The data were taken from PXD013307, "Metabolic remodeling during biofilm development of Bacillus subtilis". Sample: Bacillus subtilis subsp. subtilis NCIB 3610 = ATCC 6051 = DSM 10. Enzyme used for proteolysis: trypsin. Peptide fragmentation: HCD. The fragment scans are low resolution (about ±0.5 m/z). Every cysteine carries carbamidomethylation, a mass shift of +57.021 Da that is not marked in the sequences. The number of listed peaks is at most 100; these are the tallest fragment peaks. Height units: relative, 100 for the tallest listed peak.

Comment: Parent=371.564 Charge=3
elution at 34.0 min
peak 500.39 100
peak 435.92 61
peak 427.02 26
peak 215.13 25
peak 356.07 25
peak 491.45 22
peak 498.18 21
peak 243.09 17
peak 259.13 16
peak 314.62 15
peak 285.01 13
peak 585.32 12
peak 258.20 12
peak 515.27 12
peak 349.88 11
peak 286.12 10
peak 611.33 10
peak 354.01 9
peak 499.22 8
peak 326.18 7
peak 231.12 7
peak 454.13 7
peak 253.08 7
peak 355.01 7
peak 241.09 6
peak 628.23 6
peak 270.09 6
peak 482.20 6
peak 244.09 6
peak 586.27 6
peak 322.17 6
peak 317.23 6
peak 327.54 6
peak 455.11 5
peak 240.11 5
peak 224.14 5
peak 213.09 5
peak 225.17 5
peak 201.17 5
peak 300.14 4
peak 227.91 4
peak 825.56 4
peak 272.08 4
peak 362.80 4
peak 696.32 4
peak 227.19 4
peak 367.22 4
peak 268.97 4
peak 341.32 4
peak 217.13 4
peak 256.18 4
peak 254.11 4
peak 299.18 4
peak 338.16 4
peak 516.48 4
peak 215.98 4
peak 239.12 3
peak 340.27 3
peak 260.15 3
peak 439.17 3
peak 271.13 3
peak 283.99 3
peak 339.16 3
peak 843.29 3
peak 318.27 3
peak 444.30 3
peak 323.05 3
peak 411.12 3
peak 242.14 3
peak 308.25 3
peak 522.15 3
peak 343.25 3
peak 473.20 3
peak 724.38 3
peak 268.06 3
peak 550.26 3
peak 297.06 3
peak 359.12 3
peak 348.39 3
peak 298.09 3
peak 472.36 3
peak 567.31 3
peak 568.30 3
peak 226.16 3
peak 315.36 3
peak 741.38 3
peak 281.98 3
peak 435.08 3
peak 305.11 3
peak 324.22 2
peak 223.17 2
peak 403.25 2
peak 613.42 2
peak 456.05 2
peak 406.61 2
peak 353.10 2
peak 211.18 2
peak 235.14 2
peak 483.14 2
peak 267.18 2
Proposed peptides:
#1 IEELIAIRR, 0.99
Elemental formula: C49H89N15O14
Calculated mass: 1111.6713 Da
Bond coverage: 5 of 8
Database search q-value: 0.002
Protein: N-acetyldiaminopimelate deacetylase (ykuR, O34916)
Position in protein: 3-11
Organism: Bacillus subtilis
Residues whose order the peaks leave open: E3-L4, I7-R9
Assignments: 215.13 = a2, 243.09 = b2 or b4 2+, 258.20 = y4 2+, 314.62 = y5 2+, 427.02 = y7-H2O 2+, 435.92 = y7 2+, 444.30 = y3, 491.45 = y8-H2O 2+, 500.39 = y8 2+, 515.27 = y4, 611.33 = y5-NH3